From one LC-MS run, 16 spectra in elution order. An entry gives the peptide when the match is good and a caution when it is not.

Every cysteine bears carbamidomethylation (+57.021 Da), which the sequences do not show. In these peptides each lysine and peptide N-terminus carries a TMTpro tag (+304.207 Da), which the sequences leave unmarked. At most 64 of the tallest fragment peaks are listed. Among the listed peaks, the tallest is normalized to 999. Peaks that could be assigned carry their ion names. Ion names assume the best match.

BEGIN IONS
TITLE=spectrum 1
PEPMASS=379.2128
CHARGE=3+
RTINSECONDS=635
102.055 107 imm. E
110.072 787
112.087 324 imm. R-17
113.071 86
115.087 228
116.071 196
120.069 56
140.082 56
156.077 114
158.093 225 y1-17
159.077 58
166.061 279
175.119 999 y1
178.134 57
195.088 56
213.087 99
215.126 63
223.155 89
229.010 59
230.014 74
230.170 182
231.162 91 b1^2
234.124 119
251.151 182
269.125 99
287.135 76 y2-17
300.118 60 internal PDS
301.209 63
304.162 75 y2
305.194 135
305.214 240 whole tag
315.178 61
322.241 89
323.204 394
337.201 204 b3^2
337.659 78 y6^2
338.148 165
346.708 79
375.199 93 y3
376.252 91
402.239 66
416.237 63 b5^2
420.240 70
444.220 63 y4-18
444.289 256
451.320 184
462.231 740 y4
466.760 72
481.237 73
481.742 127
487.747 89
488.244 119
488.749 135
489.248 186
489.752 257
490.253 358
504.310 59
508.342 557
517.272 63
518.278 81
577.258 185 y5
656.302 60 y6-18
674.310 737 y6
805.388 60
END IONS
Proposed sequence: RPDSAER selected as M+1 [very high, 99%]
Share of listed intensity explained: 39%

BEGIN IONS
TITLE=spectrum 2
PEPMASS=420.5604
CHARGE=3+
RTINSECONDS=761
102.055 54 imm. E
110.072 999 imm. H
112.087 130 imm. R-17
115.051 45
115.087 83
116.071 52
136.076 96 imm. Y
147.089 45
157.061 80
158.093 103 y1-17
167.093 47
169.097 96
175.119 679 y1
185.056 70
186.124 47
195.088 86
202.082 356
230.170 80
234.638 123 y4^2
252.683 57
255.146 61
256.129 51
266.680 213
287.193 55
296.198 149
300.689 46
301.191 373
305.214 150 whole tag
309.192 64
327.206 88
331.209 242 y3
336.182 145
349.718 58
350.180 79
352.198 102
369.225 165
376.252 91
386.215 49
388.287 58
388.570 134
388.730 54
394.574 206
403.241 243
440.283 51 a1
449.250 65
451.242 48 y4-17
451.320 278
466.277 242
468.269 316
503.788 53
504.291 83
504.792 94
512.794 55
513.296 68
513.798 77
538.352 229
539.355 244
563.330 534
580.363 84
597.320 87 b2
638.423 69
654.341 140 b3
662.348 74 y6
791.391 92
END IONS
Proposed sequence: YEGHHGVR selected as M+1 [very high, 99%]
Share of listed intensity explained: 32%

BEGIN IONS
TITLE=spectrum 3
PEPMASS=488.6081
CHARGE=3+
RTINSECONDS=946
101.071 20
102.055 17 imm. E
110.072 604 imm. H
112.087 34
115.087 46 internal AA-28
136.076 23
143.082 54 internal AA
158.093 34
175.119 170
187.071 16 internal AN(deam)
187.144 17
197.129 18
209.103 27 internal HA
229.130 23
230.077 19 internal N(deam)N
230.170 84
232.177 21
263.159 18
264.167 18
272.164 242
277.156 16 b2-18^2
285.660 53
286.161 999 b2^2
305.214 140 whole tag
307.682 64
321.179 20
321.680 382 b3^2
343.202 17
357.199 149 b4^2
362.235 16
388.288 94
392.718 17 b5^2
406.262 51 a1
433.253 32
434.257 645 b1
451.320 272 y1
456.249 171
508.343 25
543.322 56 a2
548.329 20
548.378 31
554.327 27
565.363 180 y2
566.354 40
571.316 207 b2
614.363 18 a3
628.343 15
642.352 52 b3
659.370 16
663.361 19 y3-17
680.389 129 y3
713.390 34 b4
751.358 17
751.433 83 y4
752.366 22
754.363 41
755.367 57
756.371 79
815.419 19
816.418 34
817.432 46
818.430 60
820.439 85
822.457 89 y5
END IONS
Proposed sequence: EHAAAN(deam)NK [high, 95%]
Share of listed intensity explained: 70%

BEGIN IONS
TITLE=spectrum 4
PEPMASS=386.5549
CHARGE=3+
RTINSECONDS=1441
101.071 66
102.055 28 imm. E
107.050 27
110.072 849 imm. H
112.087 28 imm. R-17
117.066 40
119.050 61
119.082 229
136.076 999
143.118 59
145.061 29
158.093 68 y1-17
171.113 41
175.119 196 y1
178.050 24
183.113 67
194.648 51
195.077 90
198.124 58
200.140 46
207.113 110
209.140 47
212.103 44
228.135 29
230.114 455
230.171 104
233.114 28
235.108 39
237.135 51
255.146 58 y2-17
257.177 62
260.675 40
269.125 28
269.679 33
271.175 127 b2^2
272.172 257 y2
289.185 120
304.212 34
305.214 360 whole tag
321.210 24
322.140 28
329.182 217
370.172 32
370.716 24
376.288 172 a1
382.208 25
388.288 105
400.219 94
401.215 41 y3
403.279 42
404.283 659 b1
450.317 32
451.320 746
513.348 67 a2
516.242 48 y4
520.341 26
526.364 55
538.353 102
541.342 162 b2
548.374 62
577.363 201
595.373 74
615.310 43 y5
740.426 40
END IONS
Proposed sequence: VHVDEPR selected as M+2 [very high, 99%]
Share of listed intensity explained: 39%

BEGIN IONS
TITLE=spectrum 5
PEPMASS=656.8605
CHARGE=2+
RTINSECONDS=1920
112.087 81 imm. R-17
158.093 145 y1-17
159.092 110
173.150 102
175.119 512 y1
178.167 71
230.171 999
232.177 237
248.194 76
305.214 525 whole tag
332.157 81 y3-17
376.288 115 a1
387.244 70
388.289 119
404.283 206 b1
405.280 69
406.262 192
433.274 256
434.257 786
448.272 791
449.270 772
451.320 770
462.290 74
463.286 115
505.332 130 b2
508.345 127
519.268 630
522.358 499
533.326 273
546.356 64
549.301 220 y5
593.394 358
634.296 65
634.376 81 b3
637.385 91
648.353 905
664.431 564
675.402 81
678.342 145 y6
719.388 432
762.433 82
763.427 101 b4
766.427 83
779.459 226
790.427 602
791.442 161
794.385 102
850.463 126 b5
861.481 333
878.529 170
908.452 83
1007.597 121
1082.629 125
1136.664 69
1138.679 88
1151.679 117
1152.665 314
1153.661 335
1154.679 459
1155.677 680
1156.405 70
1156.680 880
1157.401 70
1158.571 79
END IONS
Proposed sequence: VTEESISSR selected as M+1 [high, 85%]
Share of listed intensity explained: 14%

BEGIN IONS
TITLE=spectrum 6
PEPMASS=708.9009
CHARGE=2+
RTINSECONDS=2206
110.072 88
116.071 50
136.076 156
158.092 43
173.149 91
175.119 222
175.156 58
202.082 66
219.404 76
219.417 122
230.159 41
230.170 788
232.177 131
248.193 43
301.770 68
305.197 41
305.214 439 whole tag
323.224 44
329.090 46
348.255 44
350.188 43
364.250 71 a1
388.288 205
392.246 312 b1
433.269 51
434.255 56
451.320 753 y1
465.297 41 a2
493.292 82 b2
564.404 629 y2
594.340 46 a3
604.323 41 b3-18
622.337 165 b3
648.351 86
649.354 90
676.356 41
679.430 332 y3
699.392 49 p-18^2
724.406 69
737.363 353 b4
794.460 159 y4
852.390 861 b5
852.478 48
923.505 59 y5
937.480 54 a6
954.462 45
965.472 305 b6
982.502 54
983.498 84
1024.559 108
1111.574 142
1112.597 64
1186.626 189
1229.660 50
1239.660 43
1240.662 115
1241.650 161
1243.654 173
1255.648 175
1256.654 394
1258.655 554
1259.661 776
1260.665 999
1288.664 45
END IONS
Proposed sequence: STEDDLK selected as M+1 [very high, 99%]
Share of listed intensity explained: 40%

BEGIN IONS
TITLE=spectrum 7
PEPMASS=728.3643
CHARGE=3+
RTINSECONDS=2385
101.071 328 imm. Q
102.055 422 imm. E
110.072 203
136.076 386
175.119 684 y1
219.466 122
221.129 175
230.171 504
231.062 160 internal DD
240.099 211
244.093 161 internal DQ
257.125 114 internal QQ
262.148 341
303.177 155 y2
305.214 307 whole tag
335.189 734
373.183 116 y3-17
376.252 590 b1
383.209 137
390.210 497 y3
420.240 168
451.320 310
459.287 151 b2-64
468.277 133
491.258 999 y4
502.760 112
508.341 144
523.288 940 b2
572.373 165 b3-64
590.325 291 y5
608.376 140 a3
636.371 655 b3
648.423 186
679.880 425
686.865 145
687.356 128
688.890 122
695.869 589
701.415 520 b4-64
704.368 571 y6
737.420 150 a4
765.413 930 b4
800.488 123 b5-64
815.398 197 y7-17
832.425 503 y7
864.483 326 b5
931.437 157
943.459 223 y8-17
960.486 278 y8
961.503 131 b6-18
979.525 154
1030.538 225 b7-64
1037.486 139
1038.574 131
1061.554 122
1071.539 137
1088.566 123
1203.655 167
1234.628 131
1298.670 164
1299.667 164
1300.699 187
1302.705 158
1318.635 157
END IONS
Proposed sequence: AM(ox)LEVDDQQQNVTSQR selected as M+1 [very high, 99%]
Share of listed intensity explained: 60%

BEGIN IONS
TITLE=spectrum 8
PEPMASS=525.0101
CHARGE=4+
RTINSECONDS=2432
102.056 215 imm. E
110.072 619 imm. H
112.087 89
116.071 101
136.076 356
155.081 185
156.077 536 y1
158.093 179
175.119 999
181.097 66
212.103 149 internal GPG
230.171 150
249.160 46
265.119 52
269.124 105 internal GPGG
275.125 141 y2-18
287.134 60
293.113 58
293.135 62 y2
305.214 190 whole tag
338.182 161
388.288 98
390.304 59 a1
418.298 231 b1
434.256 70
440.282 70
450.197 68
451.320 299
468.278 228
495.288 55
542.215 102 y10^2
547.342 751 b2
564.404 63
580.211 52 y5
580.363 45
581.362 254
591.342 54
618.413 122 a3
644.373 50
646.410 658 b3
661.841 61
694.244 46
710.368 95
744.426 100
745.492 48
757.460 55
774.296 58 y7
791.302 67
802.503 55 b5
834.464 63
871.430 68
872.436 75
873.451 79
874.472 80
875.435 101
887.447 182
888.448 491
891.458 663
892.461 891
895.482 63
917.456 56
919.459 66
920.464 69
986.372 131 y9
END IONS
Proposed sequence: LEVVGPGGPPDGHGDDHH selected as M+1 [very high, 99%]
Share of listed intensity explained: 37%

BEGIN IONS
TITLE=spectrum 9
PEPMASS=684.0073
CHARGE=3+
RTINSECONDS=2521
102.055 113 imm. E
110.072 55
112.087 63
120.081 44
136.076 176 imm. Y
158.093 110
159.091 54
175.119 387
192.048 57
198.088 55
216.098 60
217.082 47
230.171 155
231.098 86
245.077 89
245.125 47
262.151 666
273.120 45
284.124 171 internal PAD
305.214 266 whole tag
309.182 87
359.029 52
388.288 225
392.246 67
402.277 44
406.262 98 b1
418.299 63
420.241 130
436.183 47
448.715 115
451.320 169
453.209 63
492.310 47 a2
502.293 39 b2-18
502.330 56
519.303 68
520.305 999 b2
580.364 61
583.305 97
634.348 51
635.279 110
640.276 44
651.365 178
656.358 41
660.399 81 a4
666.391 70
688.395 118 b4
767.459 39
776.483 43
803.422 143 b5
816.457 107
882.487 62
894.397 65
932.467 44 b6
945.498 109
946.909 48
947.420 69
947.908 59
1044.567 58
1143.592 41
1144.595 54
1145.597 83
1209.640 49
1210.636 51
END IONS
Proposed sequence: TNPADEECKVYD selected as M+1 [moderate, 65%]

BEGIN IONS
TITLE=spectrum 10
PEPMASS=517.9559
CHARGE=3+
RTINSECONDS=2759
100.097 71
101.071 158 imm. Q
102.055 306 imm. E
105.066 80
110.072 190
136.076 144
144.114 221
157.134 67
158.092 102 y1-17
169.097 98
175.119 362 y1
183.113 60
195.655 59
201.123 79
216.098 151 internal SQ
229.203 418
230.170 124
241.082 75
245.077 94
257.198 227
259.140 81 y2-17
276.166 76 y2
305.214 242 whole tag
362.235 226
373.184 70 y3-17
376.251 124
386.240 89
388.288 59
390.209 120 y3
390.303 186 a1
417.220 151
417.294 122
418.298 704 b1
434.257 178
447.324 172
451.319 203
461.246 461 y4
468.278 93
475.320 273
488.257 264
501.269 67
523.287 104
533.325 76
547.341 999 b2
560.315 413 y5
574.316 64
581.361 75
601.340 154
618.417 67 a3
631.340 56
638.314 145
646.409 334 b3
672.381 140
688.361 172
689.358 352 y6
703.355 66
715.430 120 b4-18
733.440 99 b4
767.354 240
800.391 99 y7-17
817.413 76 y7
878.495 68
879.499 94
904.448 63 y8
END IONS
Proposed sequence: IEVSQEVANTR selected as M+2 [very high, 99%]
Share of listed intensity explained: 51%

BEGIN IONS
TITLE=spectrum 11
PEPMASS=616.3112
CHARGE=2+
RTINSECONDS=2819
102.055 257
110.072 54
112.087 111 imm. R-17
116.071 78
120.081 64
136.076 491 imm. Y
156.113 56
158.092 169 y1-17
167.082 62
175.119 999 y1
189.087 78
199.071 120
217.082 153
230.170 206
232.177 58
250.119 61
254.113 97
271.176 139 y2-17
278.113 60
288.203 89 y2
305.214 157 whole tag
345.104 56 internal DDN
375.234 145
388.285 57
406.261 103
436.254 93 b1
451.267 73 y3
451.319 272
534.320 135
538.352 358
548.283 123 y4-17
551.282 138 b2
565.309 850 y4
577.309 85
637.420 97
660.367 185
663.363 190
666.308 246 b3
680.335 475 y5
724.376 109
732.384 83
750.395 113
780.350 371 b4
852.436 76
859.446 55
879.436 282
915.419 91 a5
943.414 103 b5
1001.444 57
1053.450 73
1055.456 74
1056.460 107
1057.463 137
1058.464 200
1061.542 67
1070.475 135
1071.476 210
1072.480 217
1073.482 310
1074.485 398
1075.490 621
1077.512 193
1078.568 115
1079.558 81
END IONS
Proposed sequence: MDDNYLR selected as M+1 [very high, 99%]
Share of listed intensity explained: 41%

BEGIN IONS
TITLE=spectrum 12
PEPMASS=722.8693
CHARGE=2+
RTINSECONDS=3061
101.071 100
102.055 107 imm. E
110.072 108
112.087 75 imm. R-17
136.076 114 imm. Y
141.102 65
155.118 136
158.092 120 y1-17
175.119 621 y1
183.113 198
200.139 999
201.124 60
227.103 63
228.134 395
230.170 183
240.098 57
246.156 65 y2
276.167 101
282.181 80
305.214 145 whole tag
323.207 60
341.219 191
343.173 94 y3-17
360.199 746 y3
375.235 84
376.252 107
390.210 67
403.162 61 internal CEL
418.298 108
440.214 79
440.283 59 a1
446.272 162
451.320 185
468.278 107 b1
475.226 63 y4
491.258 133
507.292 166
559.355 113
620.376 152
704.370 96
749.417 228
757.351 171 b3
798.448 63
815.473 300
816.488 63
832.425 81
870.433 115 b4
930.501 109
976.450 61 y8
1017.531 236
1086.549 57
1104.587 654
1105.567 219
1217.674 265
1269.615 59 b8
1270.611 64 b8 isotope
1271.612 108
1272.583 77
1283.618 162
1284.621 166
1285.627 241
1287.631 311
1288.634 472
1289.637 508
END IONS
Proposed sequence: YCELVDNAR selected as M+1 [very high, 99%]
Share of listed intensity explained: 25%

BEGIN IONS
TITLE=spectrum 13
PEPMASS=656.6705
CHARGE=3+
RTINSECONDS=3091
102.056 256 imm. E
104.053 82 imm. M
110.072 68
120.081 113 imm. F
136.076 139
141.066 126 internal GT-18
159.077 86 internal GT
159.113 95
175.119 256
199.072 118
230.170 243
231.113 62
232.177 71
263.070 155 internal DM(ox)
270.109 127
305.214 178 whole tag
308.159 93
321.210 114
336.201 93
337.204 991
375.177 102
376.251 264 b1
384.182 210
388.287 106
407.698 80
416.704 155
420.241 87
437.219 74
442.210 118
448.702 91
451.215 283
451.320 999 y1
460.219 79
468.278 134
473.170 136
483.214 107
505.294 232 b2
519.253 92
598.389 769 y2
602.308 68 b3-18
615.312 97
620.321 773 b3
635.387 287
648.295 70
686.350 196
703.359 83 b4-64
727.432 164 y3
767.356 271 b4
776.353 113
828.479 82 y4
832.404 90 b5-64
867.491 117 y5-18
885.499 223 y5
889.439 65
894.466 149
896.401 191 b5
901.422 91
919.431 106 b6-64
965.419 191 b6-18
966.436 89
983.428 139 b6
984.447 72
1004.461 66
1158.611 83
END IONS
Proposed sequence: AEDM(ox)ESVGTEFK selected as M+1 [very high, 99%]
Share of listed intensity explained: 50%

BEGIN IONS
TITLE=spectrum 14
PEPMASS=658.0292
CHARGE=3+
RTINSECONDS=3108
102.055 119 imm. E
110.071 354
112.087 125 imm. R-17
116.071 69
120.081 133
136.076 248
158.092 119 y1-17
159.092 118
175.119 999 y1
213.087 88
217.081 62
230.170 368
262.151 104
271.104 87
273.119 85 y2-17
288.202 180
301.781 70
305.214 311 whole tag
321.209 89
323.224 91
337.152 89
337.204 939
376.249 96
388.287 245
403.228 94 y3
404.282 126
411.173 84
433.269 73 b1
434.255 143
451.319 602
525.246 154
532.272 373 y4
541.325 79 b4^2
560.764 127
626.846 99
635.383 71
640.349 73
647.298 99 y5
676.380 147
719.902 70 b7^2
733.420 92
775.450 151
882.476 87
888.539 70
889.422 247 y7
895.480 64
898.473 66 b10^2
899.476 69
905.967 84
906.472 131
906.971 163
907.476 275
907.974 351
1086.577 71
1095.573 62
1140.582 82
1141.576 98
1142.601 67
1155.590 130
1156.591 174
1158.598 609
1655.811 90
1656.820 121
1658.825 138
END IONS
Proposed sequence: QKTDLEDELDR selected as M+2 [very high, 99%]
Share of listed intensity explained: 26%

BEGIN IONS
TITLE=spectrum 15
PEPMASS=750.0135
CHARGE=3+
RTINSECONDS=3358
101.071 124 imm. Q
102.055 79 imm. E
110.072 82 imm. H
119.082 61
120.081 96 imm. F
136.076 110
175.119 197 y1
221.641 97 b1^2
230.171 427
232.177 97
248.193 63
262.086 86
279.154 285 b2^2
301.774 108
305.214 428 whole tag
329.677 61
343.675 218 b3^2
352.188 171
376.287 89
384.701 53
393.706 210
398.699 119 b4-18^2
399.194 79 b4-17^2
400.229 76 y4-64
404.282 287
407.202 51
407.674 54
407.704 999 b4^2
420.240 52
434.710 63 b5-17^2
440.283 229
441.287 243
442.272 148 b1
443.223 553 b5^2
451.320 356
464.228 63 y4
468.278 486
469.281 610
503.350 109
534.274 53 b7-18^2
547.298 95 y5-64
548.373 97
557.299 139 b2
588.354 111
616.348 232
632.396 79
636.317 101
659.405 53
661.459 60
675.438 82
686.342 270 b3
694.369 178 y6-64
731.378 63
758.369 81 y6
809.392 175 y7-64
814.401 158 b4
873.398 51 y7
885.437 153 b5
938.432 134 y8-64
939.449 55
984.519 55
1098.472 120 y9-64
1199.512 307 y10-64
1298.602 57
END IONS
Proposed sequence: HDEQAVTCEDFFAAM(ox)R selected as M+1 [very high, 99%]
Share of listed intensity explained: 53%

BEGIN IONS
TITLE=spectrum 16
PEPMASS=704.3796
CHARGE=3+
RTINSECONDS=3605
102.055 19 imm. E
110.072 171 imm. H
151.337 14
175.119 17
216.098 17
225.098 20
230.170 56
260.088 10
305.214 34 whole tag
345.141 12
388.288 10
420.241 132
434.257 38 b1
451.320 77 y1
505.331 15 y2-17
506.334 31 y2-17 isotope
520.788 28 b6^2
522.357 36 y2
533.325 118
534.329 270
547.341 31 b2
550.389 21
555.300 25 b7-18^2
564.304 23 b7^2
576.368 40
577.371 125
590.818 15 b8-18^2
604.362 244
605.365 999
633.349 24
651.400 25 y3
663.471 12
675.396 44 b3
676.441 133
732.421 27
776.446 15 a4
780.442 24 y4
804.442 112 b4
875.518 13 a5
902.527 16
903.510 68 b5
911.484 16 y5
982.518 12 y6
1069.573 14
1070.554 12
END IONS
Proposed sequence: ELQEVHSAMEEAK selected as M+2 [very high, 99%]
Share of listed intensity explained: 27%

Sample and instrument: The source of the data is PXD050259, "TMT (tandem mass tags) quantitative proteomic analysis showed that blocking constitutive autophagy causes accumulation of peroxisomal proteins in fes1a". The sample analysed here came from Arabidopsis thaliana. Experimental condition: material: seedlings; medium: MS solid medium. The digest was prepared with trypsin. Precursors were fragmented using HCD; instrument: Q Exactive HF.